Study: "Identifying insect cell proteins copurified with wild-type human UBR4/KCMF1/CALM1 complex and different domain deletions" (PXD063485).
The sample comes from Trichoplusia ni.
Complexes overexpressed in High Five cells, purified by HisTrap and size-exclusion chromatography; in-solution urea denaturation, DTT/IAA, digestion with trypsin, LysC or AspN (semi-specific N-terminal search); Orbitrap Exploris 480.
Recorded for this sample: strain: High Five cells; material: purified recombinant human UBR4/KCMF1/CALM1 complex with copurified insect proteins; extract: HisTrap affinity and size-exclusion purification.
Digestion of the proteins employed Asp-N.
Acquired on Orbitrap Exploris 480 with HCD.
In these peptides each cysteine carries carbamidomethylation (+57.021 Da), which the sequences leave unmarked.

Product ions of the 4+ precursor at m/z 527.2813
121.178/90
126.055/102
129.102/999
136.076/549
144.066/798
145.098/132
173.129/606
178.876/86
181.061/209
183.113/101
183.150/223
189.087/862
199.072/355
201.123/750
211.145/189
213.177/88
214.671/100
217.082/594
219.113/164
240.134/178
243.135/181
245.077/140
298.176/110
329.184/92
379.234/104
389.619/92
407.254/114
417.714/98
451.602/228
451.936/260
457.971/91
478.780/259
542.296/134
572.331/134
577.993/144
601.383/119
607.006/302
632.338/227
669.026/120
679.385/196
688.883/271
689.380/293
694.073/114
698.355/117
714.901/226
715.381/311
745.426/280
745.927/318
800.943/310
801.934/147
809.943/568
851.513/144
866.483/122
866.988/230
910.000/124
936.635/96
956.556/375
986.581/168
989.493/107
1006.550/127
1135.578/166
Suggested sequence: DTASLELLKEYKTERPVN [confident]
Modifications: none; Elemental formula: C92H152N24O32; Matched intensity: 43%; Cleavages seen: 11 of 17; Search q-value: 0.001; Protein match: Eukaryotic translation initiation factor 3 subunit I (LOC113494477, A0A7E5VK21); Residues: 217-234; Species: Trichoplusia ni; Observed mass: 2105.096 Da; Residues whose order the peaks leave open: D1-T2, L8-K9, T13-R15, P16-N18
Annotation:
  189.09 a2
  217.08 b2
  809.94 y13++
  136.08 Y immonium
  199.07 b2-H2O
  745.93 y12++ 13C
  715.38 y6
  800.94 y13-H2O++
  607.01 y15+++
  689.38 y11++ 13C
  745.43 y12++
  688.88 y11++
  866.99 y14++ 13C
  632.34 b11++
  1135.58 y9
  577.99 y14+++
  1006.55 y8
  910.00 y15++
  866.48 y14++
  698.36 y6-NH3
  989.49 y8-NH3
  329.18 y3